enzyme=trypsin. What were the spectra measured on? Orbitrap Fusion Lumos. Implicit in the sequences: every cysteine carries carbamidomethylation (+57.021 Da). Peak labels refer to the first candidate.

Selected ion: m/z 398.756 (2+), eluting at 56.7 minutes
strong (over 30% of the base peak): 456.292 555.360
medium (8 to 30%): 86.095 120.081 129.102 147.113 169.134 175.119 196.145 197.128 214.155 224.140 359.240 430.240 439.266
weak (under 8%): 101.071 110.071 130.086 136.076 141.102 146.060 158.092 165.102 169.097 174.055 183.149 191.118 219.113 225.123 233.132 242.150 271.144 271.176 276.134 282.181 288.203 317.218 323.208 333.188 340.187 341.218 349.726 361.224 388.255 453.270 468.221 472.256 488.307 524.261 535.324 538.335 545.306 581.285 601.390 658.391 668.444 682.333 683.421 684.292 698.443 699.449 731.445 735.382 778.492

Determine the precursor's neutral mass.
795.497 Da, found by subtracting 1.00728 from the m/z and multiplying the difference by 2.

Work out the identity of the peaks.
175.12	y1
288.20	y2
359.24	y3
456.29	y4
555.36	y5
668.44	y6
242.15	b2
341.22	b3
158.09	y1-NH3
271.18	y2-NH3
439.27	y4-NH3
538.34	y5-NH3
224.14	b2-H2O
225.12	b2-NH3
323.21	b3-H2O
101.07	a1
214.16	a2
141.10	int. PA-CO
169.10	int. PA
169.13	int. VP-CO
197.13	int. VP
282.18	int. PAI
86.10	immonium L/I

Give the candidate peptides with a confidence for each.
QLVPAIR, confident

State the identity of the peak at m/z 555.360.
m/z 555.360 is y5: the last 5 residues (VPAIR), charge 1+.

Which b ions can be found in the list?
b2 and b3.